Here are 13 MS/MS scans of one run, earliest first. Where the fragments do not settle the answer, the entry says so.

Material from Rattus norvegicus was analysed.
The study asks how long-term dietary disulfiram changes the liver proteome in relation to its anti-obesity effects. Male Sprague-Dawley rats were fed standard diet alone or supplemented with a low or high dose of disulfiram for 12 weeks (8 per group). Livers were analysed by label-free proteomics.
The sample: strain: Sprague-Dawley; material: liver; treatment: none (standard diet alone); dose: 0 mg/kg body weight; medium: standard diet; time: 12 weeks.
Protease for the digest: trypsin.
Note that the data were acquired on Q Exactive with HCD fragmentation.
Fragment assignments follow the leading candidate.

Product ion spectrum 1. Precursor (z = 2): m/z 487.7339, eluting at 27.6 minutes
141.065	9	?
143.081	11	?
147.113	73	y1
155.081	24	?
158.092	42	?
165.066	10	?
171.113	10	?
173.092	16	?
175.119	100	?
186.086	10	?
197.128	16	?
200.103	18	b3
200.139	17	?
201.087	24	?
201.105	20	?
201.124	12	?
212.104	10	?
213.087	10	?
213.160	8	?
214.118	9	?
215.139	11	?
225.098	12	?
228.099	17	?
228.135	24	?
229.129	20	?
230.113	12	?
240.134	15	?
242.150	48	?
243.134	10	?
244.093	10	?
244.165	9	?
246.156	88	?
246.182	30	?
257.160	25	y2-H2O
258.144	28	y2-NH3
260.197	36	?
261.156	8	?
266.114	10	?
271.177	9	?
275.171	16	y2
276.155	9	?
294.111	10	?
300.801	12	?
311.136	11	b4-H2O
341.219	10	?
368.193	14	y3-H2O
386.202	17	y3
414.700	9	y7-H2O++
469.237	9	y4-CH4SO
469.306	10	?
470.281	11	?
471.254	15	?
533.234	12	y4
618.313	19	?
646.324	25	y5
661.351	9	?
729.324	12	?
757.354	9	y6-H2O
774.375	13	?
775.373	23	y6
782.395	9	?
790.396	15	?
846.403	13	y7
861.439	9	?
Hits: {"GAAELM[+15.9949]Q[-17.0265]QK": "moderate"}

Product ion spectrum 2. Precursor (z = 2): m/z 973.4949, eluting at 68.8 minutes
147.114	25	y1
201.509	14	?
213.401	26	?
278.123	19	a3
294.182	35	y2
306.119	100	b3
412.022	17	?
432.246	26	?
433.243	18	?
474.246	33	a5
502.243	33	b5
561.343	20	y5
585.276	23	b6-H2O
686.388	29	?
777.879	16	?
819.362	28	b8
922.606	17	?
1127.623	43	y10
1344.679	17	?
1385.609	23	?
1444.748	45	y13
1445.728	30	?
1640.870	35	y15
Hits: {"[-18.0106]-EGHPVTSEPSRPEPAVFK": "low"}

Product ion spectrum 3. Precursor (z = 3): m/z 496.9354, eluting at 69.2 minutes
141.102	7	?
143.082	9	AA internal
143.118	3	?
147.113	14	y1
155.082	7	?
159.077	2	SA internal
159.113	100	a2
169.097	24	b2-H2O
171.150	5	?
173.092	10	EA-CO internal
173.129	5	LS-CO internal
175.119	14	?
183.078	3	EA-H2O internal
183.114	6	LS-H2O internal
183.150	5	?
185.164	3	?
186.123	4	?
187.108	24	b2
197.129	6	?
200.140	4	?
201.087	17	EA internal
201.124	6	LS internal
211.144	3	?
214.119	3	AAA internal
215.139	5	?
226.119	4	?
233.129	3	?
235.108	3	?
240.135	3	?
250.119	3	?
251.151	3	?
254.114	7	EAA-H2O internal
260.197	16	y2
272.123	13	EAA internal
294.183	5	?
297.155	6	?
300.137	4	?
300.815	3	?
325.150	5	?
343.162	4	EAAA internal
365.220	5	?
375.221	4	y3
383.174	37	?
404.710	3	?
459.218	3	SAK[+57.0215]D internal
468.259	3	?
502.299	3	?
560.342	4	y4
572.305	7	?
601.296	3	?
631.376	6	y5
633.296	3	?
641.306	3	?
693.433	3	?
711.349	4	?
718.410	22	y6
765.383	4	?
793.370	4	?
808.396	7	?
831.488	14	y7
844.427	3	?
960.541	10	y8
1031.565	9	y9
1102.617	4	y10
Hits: {"SVEAAAELSAK[+57.0215]DLK": "moderate"}

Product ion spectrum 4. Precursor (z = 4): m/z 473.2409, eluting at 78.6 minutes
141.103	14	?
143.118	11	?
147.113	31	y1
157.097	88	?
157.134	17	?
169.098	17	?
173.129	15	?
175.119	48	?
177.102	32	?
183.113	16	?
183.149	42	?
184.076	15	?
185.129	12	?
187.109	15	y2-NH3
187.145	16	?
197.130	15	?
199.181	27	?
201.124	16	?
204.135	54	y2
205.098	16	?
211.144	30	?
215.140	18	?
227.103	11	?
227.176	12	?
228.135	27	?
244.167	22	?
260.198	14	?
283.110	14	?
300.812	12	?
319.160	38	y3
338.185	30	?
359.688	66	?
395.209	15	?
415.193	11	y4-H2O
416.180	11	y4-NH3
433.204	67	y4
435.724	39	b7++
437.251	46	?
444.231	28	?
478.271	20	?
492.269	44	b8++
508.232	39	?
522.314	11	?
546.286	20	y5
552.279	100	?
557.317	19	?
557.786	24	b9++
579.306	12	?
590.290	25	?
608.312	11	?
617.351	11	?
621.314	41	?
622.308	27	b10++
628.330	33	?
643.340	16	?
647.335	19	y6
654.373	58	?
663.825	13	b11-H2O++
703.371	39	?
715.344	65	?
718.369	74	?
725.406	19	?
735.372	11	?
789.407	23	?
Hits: {"ERRDEIAIMETINN[+0.9840]GK": "very high"}
Bonds covered: 9 of 15 | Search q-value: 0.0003

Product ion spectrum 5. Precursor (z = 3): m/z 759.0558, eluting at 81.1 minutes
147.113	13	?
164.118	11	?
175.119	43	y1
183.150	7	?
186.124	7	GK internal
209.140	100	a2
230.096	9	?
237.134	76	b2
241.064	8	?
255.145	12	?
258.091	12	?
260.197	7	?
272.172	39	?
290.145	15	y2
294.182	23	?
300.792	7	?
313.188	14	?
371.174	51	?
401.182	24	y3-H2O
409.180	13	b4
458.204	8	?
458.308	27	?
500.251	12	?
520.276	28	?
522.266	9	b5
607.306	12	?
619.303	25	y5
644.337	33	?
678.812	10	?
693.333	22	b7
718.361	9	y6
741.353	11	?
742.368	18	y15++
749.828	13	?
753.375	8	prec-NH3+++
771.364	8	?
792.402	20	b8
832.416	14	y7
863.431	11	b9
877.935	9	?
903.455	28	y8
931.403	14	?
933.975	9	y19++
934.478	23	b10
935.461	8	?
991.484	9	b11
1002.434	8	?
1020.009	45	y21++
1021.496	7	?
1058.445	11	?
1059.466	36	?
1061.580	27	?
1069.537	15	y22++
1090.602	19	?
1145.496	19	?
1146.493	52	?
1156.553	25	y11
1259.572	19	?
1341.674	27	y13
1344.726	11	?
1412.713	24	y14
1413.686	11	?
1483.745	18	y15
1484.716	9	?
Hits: {"HVGDLGNVAAGKD[-18.0106]GVANVSIEDR": "high"}
Bonds covered: 16 of 22 | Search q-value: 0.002

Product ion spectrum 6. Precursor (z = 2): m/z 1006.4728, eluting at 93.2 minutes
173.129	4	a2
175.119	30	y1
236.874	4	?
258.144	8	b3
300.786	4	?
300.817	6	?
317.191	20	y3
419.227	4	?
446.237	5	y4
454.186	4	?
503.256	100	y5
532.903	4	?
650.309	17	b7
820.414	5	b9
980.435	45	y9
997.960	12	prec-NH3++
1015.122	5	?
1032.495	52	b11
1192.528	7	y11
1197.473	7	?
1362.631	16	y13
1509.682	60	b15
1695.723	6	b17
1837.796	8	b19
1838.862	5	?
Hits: {"SLGVAAEGIPDQYADGEAAR with a sodium ion in place of a proton (+21.982 Da) (unlocalised)": "low"}

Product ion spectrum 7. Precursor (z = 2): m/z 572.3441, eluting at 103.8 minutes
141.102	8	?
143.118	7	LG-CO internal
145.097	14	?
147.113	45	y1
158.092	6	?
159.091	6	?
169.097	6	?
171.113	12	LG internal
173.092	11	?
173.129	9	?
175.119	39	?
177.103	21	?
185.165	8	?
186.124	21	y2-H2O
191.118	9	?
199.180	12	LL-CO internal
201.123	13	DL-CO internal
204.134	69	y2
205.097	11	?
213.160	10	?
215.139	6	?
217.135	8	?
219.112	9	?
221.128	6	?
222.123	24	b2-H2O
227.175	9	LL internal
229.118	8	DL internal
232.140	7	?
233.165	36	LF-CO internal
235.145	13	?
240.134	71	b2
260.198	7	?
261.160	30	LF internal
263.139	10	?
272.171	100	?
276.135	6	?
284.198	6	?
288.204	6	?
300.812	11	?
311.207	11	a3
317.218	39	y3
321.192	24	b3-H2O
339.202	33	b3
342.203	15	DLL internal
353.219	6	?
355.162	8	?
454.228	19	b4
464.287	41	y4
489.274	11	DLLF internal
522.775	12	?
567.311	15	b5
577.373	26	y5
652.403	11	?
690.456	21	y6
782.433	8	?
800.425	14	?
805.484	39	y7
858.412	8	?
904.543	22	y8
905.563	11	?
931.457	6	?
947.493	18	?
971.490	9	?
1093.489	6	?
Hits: {"[-18.0106]-EKVDLLFLGK": "moderate"}

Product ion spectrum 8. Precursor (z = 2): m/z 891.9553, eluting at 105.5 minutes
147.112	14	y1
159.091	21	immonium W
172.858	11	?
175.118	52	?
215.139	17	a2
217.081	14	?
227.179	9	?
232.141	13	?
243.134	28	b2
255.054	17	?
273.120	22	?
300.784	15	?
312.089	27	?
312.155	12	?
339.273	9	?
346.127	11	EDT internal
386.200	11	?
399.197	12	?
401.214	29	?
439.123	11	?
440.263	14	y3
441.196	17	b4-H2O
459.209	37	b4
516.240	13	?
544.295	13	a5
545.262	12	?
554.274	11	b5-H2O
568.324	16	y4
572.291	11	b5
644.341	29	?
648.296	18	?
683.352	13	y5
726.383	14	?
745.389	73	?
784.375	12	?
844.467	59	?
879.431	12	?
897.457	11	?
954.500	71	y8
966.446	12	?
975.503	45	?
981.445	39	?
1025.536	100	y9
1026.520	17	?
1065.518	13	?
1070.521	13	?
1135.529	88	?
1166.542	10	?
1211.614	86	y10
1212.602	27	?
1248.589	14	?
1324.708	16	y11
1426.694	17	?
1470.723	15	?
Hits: {"LEDTLWAGLTDQH[+57.0215]VK": "moderate"}

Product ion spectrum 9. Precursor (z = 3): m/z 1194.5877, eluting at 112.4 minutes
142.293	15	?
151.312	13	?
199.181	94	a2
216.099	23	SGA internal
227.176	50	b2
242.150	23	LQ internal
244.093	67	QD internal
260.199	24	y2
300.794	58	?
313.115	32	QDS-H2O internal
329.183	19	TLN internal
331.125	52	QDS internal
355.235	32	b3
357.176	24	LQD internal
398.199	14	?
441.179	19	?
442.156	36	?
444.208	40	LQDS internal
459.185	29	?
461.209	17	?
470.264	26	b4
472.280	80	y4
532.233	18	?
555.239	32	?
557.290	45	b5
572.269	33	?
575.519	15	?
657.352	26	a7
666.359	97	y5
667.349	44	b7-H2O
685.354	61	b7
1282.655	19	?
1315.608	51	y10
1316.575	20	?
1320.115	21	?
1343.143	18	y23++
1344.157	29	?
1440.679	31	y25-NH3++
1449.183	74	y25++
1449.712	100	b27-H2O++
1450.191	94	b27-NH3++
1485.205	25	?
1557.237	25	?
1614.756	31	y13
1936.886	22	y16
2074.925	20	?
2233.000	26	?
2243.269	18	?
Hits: {"LLQDSGAPDGTLNIIHGQHEAVNFIC[+57.0215]DH[+57.0215]PDIK": "low"}

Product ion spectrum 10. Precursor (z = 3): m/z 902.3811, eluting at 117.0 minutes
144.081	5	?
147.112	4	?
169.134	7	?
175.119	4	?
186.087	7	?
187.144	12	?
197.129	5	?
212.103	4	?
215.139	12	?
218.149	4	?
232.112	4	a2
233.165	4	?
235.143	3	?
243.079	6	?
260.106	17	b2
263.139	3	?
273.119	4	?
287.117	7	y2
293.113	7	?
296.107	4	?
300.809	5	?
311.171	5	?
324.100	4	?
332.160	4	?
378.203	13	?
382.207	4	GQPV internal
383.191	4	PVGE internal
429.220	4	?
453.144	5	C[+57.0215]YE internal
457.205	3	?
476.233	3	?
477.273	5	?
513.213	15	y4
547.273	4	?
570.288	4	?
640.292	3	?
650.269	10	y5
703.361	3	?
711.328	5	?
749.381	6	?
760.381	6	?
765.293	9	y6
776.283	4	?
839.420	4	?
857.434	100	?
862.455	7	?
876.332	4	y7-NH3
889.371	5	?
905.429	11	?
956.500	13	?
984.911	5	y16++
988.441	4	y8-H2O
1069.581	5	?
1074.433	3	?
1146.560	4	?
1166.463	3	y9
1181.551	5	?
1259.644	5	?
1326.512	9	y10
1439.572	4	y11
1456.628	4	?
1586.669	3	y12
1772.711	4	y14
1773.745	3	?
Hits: {"VC[+57.0215]YEGQPVGEFIC[+57.0215]C[+57.0215]LQN[+0.9840]HPEHM": "very high"}
Bonds covered: 11 of 21 | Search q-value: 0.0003

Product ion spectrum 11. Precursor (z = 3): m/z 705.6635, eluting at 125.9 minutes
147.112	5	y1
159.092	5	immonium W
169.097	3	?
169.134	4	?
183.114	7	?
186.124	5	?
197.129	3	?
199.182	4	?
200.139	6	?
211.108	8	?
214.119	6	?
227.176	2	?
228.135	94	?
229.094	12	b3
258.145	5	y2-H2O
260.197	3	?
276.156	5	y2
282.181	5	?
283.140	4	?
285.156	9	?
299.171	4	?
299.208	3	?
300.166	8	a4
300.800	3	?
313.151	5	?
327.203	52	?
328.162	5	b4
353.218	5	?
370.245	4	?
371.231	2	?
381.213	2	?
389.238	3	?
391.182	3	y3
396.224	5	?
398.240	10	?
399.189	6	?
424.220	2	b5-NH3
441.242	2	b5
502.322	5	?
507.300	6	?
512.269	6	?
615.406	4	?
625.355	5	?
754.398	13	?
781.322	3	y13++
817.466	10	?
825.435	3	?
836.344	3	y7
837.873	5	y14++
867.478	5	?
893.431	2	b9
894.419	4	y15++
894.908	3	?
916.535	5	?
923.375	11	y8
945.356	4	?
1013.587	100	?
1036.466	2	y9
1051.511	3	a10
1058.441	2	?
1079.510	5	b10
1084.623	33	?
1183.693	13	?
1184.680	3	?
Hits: {"GGNVLITDTWISMGQEDEK, carrying a sodium ion in place of a proton (+21.982 Da) at an undetermined site": "low"}

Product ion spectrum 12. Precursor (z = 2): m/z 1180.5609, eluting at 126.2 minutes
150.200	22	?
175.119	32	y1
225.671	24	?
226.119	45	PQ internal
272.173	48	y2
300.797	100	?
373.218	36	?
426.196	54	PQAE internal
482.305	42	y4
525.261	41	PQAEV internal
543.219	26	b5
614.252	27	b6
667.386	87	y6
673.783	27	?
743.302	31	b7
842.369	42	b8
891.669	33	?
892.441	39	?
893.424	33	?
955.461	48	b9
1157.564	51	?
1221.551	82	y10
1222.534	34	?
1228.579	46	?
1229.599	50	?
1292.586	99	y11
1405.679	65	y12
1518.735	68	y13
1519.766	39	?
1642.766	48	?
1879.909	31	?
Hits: {"AMDPQAEVLLAYEM[+15.9949]N[+0.9840]GQPLPR": "high"}
Bonds covered: 11 of 20 | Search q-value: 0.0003

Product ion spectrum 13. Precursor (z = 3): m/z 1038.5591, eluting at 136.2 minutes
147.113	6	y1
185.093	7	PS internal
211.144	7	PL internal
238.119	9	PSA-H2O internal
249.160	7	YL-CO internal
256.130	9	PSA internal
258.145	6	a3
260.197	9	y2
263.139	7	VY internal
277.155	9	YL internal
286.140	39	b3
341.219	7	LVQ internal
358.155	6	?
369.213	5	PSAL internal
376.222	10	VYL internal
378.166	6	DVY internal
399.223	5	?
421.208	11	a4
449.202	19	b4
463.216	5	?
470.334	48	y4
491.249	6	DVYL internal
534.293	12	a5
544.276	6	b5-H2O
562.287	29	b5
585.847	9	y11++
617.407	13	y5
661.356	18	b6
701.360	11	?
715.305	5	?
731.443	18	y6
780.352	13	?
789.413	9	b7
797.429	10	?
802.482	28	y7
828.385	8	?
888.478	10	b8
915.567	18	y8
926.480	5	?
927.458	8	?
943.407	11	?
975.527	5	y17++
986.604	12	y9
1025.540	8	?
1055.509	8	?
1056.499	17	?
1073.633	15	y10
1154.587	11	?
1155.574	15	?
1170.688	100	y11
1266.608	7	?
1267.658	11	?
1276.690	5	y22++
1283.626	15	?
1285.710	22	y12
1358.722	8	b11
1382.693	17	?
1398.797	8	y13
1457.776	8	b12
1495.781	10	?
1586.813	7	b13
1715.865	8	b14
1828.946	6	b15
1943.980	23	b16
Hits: {"ADVYLVQVLYH[+57.0215]VEELDPSALANFPLLK": "high"}
Bonds covered: 22 of 26 | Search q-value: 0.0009